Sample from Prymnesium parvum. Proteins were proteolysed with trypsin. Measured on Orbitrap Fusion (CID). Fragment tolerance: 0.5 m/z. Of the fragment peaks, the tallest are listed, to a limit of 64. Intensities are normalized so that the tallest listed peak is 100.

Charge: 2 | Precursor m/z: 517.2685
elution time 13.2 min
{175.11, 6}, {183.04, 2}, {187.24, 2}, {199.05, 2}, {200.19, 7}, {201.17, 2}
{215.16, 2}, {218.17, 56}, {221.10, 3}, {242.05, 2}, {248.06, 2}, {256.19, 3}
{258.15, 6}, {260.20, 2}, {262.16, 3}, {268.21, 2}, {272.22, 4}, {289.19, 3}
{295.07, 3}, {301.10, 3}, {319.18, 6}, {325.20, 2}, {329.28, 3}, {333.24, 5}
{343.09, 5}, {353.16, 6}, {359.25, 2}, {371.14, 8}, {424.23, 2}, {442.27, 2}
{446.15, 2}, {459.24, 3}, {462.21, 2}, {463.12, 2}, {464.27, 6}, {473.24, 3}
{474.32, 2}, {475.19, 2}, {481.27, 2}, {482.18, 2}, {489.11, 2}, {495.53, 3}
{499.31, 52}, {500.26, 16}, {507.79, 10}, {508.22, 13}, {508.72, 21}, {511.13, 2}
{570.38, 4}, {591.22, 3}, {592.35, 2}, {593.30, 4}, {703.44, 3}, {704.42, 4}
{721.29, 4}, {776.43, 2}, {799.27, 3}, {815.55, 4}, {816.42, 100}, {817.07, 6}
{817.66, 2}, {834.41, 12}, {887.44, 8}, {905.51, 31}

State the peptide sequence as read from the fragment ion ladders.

The 2+ precursor at m/z 517.2685 corresponds to a neutral mass of 1032.522 Da.

Stepping through the y ions from the C-terminus, beginning from water plus a proton (19.018):
y2 218.17: +199.15 = possibly A + K/Q (order not shown)
y3 333.24: +115.07 = D
y4 464.27: +131.03 = M
y5 593.30: +129.03 = E
y6 721.29: +127.99 = K/Q
y7 834.41: +113.12 = L/I
y8 905.51: +71.10 = A
Step from the last y ion to MH+: 128.02 = K/Q

b series, reading in from the N-terminus, initial value a proton (1.007):
b? 570.38: +569.37 = a gap (residues unknown)
b? 816.42: +246.04 = possibly D + M, or F + V, or M(+15.99) + V (order not shown)
End of the b ladder to MH+ - H2O: 199.10 = possibly A + K/Q (order not shown)

These singly charged ions give only part of the sequence: (K/Q)AL(K/Q)EMD<199.15>. Leu and Ile weigh the same, so both are written L.

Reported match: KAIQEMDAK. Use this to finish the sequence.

AK weighs 199.132, for the gap of 199.15.
The whole peptide comes to 1032.527 Da, against 1032.522 measured.

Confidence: 99%
Marked peaks: y2 218.17, y3 333.24, b4-NH3 424.23, y4 464.27, precursor-H2O++ 508.22, b5 570.38, y5 593.30, y6-H2O 703.44, y6-NH3 704.42, y6 721.29, b7 816.42, y7 834.41, y8 905.51